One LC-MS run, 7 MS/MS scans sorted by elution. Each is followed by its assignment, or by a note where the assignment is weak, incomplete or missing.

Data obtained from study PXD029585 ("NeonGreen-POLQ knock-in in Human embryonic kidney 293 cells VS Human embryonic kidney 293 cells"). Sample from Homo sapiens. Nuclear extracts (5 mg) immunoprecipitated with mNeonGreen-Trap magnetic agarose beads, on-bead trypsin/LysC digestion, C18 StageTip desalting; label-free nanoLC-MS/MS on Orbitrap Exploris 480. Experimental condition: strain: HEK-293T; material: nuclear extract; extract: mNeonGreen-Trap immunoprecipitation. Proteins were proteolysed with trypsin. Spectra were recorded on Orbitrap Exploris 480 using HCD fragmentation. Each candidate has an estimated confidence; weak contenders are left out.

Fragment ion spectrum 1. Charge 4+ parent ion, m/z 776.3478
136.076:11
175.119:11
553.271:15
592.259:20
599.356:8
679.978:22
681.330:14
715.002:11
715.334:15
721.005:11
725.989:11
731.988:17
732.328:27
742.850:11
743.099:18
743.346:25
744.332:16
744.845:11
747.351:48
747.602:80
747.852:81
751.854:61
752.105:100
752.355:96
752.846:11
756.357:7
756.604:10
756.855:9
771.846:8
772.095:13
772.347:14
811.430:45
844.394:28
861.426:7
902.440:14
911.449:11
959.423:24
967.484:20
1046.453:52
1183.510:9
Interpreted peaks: 175.119: y1 +R, 553.271: y4 +YSQ, 681.330: y5 +Q, 844.394: y6 +Y, 959.423: y7 +D, 1046.453: y8 +S, 1183.510: y9 +H, 592.259: y9++, 679.978: y16+++, 599.356: b5, 811.430: b7 +PD, 967.484: b9-H3PO4, 911.449: b16-H3PO4++, 751.854: parent-H3PO4++++, 771.846: parent-H2O++++, 772.095: parent-NH3++++, 136.076: imm. Y, 752.105: parent-H3PO4++++ M+1, 752.355: parent-H3PO4++++ M+2, 772.347: parent-NH3++++ M+1
Putative IDs:
1. RLEISPDSS(+79.97)PERAHYTHSDYQYSQR, 0.65
2. RLEISPDS(+79.97)SPERAHYTHSDYQYSQR, 0.15
3. RLEISPDSSPERAHY(+79.97)THSDYQYSQR, 0.05
Positional isomers that this scan does not fully resolve.

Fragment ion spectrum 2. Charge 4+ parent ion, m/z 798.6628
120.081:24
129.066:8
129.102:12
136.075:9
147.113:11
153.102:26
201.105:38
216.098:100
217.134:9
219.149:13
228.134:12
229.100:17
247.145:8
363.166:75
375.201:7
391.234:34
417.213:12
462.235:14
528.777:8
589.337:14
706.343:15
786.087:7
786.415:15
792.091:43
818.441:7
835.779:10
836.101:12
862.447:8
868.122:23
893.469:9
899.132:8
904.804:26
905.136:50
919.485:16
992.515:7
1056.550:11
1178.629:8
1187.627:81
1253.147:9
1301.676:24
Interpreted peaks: 147.113: y1 +K, 391.234: y3 +PF, 589.337: y5 +PT, 818.441: y7 +TQ, 919.485: y8 +T, 1056.550: y9 +H, 528.777: y9++, 1187.627: y22++, 792.091: y22+++, 1253.147: y23++ +M, 835.779: y23+++, 1301.676: y24++ +P, 868.122: y24+++, 216.098: b2 +TN, 363.166: b3 +F, 462.235: b4 +V, 129.102: y1-H2O, 1178.629: y22-H2O++, 201.105: int(PM-CO), 219.149: int(FV-CO), 228.134: int(VQ), 229.100: int(PM), 247.145: int(FV), 375.201: int(FVQ), 120.081: imm. F
Putative IDs:
1. TNFVQPMPGEGLR(+14.02)PSLPTQAHTTQPTPFK, 0.20
2. TNFVQPMPGE(+14.02)GLRPSLPTQAHTTQPTPFK, 0.10
Positional isomers that this scan does not fully resolve.

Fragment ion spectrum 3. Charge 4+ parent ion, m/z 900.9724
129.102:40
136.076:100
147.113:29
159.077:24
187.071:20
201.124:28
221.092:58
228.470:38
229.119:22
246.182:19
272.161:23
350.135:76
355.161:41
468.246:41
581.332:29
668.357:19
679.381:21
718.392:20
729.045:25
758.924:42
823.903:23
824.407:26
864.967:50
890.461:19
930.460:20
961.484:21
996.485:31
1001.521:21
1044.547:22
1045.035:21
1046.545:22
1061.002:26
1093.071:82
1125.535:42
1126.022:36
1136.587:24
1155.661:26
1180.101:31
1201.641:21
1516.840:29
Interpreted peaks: 147.113: y1 +K, 1516.840: y14, 758.924: y14++, 864.967: y16++ +PD, 1044.547: y20++, 1093.071: y21++ +P, 729.045: y21+++, 1136.587: y22++ +S, 1180.101: y23++ +S, 159.077: b2 +SA, 272.161: b3 +I, 129.102: y1-H2O, 355.161: int(PEQ), 468.246: int(IPEQ), 581.332: int(PEQII)
Putative IDs:
1. SAIPEQIISSTLSSPSSNAPDPCAKETVLSALKEK via the M+2 peak, 0.90
PTMs: none; Formula: C154H260N40O56S; Residues whose order the peaks leave open: S1-A2, P4-L12, S16-A19, P20-D21, P22-E34

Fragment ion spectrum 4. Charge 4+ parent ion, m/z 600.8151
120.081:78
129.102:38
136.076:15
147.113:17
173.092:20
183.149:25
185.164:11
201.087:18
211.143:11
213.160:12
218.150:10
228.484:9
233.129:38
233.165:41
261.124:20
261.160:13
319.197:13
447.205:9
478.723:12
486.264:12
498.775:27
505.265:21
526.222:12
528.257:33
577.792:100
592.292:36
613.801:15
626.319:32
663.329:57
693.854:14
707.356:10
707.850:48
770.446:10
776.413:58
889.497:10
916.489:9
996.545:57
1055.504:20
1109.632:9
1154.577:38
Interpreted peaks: no assignments
Putative IDs: no reliable match

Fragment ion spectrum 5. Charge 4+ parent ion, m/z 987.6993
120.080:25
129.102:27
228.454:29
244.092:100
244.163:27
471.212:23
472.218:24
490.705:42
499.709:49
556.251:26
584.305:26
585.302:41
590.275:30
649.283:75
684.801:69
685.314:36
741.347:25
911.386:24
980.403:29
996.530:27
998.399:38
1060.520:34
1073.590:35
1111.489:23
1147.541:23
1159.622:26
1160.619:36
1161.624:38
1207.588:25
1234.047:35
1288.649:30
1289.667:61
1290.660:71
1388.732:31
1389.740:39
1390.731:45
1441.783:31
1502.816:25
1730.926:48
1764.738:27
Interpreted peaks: 244.163: y2 +PK, 1764.738: y14, 1234.047: y21++, 911.386: b8, 998.399: b9 +S, 499.709: b9++, 1111.489: b10 +I, 556.251: b10++, 649.283: b12++ +AD, 684.801: b13++ +A, 741.347: b14++ +L, 129.102: y1-H2O, 980.403: b9-H2O, 490.705: b9-H2O++, 120.080: imm. F
Putative IDs:
1. KHSDNEAESIADALSSTSNILASEFFEEEKQES(+79.97)PK, 0.50

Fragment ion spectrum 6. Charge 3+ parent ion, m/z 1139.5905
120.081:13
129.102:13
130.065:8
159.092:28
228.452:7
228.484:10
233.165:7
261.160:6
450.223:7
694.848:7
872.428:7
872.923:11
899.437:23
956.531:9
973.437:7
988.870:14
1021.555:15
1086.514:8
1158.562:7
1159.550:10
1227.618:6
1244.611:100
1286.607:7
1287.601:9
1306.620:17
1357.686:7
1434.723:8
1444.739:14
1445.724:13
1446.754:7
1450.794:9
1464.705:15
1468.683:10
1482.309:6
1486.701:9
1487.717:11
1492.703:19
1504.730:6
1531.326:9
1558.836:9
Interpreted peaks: 1244.611: y12, 1357.686: y13 +I, 1444.739: y14 +S, 261.160: b2 +LF, 973.437: b8, 1086.514: b9 +L, 1286.607: b11 +AE, 1486.701: b13 +TV, 872.428: b15++ +KE, 1468.683: b13-H2O, 233.165: a2, 120.081: imm. F, 872.923: b15++ M+1, 1287.601: b11 M+1, 1487.717: b13 M+1
Putative IDs:
1. LFTSEEEHLAETVKEILSIPSETASPEASLR via the M+3 peak, 0.90
PTMs: none; Formula: C149H241N37O54; Residues whose order the peaks leave open: L1-F2, T3-H8, A10-E11, T12-V13, K14-E15, P20-R31

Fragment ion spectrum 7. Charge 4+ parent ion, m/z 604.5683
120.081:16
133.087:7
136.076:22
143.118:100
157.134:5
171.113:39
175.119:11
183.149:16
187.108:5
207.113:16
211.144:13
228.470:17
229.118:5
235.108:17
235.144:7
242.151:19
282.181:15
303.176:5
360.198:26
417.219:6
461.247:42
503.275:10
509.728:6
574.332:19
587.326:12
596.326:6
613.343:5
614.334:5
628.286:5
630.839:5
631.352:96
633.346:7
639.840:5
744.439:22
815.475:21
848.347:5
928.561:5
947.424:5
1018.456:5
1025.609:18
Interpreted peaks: 175.119: y1 +R, 303.176: y2 +Q, 360.198: y3 +G, 461.247: y4 +T, 574.332: y5 +L, 631.352: y6 +G, 744.439: y7 +I, 815.475: y8 +A, 928.561: y9 +L, 1025.609: y10 +P, 171.113: b2 +GI, 242.151: b3 +A, 1018.456: b9, 613.343: y6-H2O, 614.334: y6-NH3, 143.118: a2, 183.149: int(PL-CO), 187.108: int(VS), 207.113: int(AY-CO), 211.144: int(PL), 229.118: int(VE), 235.108: int(AY), 282.181: int(PLA), 120.081: imm. F, 136.076: imm. Y
Putative IDs:
1. GIAYVEFVDVSSVPLAIGLTGQR + an aluminium ion in place of three protons (+23.958 Da) (site open), 0.90